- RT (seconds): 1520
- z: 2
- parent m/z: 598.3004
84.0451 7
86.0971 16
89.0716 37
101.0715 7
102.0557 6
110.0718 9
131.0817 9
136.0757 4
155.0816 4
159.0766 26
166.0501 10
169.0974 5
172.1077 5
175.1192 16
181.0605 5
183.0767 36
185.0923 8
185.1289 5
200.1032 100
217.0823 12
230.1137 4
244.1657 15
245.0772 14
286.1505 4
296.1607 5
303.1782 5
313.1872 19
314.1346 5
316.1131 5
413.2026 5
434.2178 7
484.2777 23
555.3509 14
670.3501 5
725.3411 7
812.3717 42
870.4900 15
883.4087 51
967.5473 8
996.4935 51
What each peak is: 175.12 -> y1; 303.18 -> y2; 434.22 -> y3; 725.34 -> y5; 812.37 -> y6; 883.41 -> y7; 996.49 -> y8; 200.10 -> b2; 313.19 -> b3; 286.15 -> y2-NH3; 183.08 -> b2-NH3; 296.16 -> b3-NH3; 172.11 -> a2; 131.08 -> internal-AS-CO; 159.08 -> internal-AS; 185.13 -> internal-LA; 84.05 -> imm. Q-NH3; 86.10 -> imm. L/I; 101.07 -> imm. Q; 136.08 -> imm. Y
ID: AQLASQYMQR
Conf.: firm
Other possibilities: none in contention
Elemental formula: C50H82N16O16S; Calculated monoisotopic mass: 1194.5815 Da; Matched intensity: 67%; Bond coverage: 7 of 9; Order taken from the database: A1-Q2, Q6-Y7

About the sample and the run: Digestion of the proteins employed trypsin. The peptide ions were fragmented by HCD.